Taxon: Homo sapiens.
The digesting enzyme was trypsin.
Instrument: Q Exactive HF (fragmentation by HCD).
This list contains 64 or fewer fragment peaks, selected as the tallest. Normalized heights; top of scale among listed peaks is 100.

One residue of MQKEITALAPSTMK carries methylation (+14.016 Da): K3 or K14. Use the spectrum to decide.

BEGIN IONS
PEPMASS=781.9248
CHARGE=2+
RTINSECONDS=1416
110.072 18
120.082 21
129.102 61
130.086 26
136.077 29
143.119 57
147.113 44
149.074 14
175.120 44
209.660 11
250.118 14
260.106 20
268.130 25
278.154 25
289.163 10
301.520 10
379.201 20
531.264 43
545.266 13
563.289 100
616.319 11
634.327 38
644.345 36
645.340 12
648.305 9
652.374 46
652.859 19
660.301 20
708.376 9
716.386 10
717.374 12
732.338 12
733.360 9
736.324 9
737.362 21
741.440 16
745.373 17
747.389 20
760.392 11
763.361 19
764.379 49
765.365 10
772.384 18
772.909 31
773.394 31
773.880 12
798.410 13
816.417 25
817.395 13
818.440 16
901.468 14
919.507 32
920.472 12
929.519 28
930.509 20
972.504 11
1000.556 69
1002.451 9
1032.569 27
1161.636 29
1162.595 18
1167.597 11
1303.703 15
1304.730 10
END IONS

y1+ at 147.113, y5+ at 563.289 and b9+ at 1000.556: consistent with K3, not with K14. Modified at K3: MQK(+14.02)EITALAPSTMK.

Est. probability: 0.90
Fragment ions: y1+ 147.113 | y2+ 278.154 | y3+ 379.201 | y5+ 563.289 | y6+ 634.327 | y8+ 818.440 | y9+ 919.507 | y10+ 1032.569 | y11+ 1161.636 | y12++ 652.374 | y13++ 716.386 | b2+ 260.106 | b4+ 531.264 | b5+ 644.345 | b7+ 816.417 | b8+ 929.519 | b9+ 1000.556 | y1-H2O+ 129.102 | y1-NH3+ 130.086 | y5-H2O+ 545.266 | y6-H2O+ 616.319 | y9-H2O+ 901.468 | b7-H2O+ 798.410 | b11-NH3+ 1167.597 | precursor-H2O++ 772.909 | precursor-NH3++ 773.394